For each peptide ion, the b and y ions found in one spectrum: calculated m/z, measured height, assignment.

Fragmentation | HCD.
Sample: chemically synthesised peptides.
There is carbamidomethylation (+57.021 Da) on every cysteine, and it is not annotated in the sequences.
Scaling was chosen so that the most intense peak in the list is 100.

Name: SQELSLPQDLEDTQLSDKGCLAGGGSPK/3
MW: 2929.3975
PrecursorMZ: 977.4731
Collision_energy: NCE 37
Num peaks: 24
147.113 13 y1
216.098 100 b2
244.166 43 y2
331.198 10 y3
345.140 73 b3
388.219 3 y4
445.241 12 y5
458.225 10 b4
502.262 29 y6
545.257 5 b5
573.299 26 y7
686.383 14 y8
788.393 11 y16^2
845.907 8 y17^2
846.414 11 y9
903.435 31 y10
910.428 3 y18^2
966.970 9 y19^2
1024.484 11 y20^2
1031.530 29 y11
1137.039 37 y22^2
1146.557 9 y12
1233.589 24 y13
1346.673 16 y14

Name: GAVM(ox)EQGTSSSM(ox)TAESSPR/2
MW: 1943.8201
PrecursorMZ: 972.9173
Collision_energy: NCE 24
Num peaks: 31
228.134 12 b3
272.172 36 y2
359.204 28 y3
375.170 24 b4
446.236 40 y4
504.212 24 b5
575.278 28 y5
632.271 36 b6
646.315 16 y6
689.292 12 b7
721.315 8 y14^2
747.363 20 y7
785.836 4 y15^2
790.340 16 b8
859.354 44 y16^2
877.372 12 b9
894.399 16 y8
908.888 24 y17^2
964.404 100 b10
981.431 28 y9
1068.463 36 y10
1155.495 52 y11
1198.471 8 b12
1256.542 20 y12
1313.564 84 y13
1370.556 8 b14
1441.622 32 y14
1499.599 12 b15
1570.665 24 y15
1586.631 8 b16
1673.663 4 b17

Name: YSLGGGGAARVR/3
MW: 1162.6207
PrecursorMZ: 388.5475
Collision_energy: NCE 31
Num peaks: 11
175.119 15 y1
251.103 11 b2
274.187 3 y2
315.196 1 y6^2
343.706 4 y7^2
372.217 14 y8^2
400.728 100 y9^2
457.270 83 y10^2
500.786 82 y11^2
743.427 2 y8
800.449 7 y9

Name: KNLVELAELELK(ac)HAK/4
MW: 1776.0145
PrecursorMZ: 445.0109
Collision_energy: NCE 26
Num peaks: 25
147.113 12 y1
218.150 9 y2
292.674 4 b5^2
319.703 4 y5^2
355.209 19 y3
356.229 42 b3
360.873 5 y9^3
384.224 10 y6^2
398.568 10 y10^3
440.766 64 y7^2
455.298 41 b4
505.287 39 y8^2
525.314 29 y4
540.806 100 y9^2
584.340 78 b5
597.348 43 y10^2
638.398 34 y5
661.869 16 y11^2
697.424 32 b6
767.441 46 y6
768.461 16 b7
780.443 4 b13^2
880.525 31 y7
1009.568 5 y8
1080.605 5 y9

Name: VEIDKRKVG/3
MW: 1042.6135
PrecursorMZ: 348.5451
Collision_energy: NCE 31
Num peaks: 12
175.108 10 y2
229.118 28 b2
294.203 100 y5^2
303.203 6 y3
351.716 42 y6^2
408.259 77 y7^2
435.264 14 b7^2
459.304 18 y4
472.780 80 y8^2
587.399 46 y5
702.426 85 y6
815.510 3 y7

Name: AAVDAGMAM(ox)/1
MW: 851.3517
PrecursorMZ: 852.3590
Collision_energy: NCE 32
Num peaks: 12
143.081 8 b2
166.053 56 y1
237.090 100 y2
242.150 6 b3
357.177 22 b4
368.131 22 y3
425.152 22 y4
428.214 4 b5
485.235 29 b6
496.189 16 y5
611.216 4 y6
616.276 19 b7